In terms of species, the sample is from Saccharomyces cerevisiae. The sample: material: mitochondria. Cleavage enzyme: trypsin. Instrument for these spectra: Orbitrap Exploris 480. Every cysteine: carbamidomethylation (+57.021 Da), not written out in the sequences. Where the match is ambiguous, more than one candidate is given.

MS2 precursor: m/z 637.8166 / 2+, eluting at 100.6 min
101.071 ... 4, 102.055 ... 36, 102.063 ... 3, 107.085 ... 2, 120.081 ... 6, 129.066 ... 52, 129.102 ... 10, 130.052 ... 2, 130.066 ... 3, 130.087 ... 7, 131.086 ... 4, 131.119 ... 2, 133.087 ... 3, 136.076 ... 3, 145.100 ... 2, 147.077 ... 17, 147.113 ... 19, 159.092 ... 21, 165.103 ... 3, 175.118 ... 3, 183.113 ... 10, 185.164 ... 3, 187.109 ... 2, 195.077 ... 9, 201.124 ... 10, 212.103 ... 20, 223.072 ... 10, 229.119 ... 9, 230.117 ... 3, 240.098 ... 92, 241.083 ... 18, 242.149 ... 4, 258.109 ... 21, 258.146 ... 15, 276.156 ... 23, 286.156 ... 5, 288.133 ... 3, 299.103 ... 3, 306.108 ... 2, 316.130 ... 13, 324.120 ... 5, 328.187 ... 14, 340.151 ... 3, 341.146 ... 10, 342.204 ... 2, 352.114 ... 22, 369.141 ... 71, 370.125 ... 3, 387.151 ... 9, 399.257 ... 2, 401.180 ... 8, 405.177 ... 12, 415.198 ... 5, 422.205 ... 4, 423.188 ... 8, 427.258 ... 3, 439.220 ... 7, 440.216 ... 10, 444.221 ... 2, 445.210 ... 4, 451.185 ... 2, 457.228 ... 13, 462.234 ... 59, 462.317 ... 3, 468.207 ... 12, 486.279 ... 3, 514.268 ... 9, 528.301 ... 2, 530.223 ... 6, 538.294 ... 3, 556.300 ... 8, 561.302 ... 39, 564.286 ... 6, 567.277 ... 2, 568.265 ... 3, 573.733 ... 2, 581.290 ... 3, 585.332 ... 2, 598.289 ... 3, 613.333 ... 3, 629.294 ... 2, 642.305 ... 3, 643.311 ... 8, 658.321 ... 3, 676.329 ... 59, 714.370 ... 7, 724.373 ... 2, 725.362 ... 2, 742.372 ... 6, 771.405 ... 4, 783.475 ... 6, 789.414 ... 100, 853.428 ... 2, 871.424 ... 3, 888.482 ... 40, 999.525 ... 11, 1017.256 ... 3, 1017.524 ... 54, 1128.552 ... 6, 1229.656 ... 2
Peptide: EQEVLDVWEK
Match confidence: almost certain
Modifications: none
Bonds covered: 8 of 9
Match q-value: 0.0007
From protein: Small ribosomal subunit protein mS23 (RSM25, P40496)
Protein positions: 213-222
Protein's organism: Saccharomyces cerevisiae
Neutral mass: 1273.619 Da
Ion assignments: y1 (147.11) | y2 (276.16) | y3 (462.23) | y4 (561.30) | y5 (676.33) | y6 (789.41) | y7 (888.48) | y8 (1017.52) | b2 (258.11) | b3 (387.15) | y1-H2O (129.10) | y1-NH3 (130.09) | y2-H2O (258.15) | y3-H2O (444.22) | y3-NH3 (445.21) | y5-H2O (658.32) | y6-H2O (771.41) | y9-NH3 (1128.55) | y9-H2O^2 (564.29) | b2-H2O (240.10) | b2-NH3 (241.08) | b3-H2O (369.14) | b3-NH3 (370.13) | b4-H2O (468.21) | b5-H2O (581.29) | a1 (102.06) | a2 (230.12) | EV-CO internal (201.12) | EV internal (229.12) | VW internal (286.16) | WE-CO internal (288.13) | WE internal (316.13) | VLD internal (328.19) | EVL internal (342.20) | DVW internal (401.18) | VWE internal (415.20) | VLDV internal (427.26) | EVLD internal (457.23) | LDVW internal (514.27) | DVWE internal (530.22) | imm. Q (101.07) | imm. W (159.09)